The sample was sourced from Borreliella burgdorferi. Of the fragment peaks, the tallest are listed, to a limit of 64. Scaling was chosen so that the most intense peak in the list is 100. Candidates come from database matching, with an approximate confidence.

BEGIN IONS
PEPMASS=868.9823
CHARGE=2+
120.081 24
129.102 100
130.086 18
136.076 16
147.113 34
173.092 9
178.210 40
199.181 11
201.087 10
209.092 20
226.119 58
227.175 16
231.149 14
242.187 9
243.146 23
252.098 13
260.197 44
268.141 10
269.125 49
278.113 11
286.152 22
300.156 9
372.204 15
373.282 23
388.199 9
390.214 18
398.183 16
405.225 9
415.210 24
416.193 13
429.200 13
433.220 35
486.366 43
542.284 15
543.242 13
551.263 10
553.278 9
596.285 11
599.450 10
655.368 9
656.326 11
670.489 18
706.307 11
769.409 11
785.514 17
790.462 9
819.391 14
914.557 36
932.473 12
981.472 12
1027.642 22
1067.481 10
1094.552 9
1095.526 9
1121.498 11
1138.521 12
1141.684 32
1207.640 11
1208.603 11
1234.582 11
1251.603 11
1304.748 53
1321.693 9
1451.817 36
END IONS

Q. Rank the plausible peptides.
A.
1. [Acetyl]-N[Deamidated]KFYNIEDAILLLK, 99%

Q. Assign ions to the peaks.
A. 120.081 imm(F) | 129.102 y1-18 | 130.086 y1-17 | 136.076 imm(Y) | 147.113 y1 | 199.181 IL-28 internal | 227.175 IL internal | 242.187 y2-18 | 260.197 y2 | 278.113 YN internal | 300.156 DAI internal | 373.282 y3 | 429.200 IEDA internal | 486.366 y4 | 553.278 KFYN internal | 599.450 y5 | 670.489 y6 | 785.514 y7 | 790.462 y13^2 | 914.557 y8 | 1027.642 y9 | 1067.481 b8 | 1141.684 y10 | 1251.603 b10 | 1304.748 y11 | 1451.817 y12

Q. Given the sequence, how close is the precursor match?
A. That is an error of +6.0 ppm, since the calculated m/z is 868.9771.

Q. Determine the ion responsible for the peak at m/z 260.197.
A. The peak at m/z 260.197 belongs to y2, i.e. the last 2 residues (LK), charge 1+.

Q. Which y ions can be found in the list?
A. y1, y2, y3, y4, y5, y6, y7, y8, y9, y10, y11, y12 and y13.

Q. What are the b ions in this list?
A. b8 and b10.